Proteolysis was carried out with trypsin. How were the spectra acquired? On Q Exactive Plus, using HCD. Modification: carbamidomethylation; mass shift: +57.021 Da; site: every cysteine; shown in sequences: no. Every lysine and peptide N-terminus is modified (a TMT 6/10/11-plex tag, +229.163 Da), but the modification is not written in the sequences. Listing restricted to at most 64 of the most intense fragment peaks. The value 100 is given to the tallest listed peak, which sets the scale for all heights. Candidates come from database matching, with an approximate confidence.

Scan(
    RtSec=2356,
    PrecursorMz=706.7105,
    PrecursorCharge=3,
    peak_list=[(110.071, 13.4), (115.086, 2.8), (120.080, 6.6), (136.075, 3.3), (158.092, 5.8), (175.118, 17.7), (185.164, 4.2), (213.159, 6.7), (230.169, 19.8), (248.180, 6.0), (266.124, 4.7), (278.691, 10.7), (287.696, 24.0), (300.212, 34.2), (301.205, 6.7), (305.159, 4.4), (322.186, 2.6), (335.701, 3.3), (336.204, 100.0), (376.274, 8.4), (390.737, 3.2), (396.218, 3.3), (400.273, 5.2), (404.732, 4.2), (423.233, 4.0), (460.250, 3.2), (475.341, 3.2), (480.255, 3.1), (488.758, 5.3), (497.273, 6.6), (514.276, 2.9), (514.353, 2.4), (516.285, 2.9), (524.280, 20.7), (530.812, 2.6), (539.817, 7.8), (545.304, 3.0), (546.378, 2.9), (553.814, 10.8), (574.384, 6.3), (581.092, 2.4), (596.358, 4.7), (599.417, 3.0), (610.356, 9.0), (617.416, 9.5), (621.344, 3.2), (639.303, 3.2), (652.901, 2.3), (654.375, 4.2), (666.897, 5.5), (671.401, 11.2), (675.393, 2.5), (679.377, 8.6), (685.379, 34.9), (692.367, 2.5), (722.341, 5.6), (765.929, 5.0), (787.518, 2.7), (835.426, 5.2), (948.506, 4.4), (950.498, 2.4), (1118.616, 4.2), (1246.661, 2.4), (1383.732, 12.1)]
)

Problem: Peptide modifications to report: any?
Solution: Yes, it is modified: deamidation on N4 and oxidation on M11.

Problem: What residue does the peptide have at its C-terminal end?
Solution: Arginine (R)

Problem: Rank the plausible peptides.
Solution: AVRN(deam)HQGLLLM(ox)DTTFR
Conf.: 99%

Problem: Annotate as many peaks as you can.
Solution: immonium H at 110.07; immonium F at 120.08; y1-NH3+ at 158.09; y1+ at 175.12; cleaved tag at 230.17; HQ internal at 266.12; b3++ at 278.69; b1+ at 301.21; y2-NH3+ at 305.16; y2+ at 322.19; b4++ at 336.20; b5-NH3++ at 396.22; b2+ at 400.27; b5++ at 404.73; y3+ at 423.23; b6-NH3++ at 460.25; b7-NH3++ at 488.76; b7++ at 497.27; y4+ at 524.28; b8-NH3++ at 545.30; b8++ at 553.81; b9++ at 610.36; y5+ at 639.30; b4-NH3+ at 654.38; b10++ at 666.90; b4+ at 671.40; p-CH4SO+++ at 685.38; y6-CH4SO+ at 722.34; y7-CH4SO+ at 835.43; y8-CH4SO+ at 948.51; y10-CH4SO+ at 1118.62; y12-CH4SO+ at 1383.73

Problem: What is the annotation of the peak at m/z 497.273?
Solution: Identity of m/z 497.273: b7++ - the first 7 residues (AVRNHQG), charge 2+.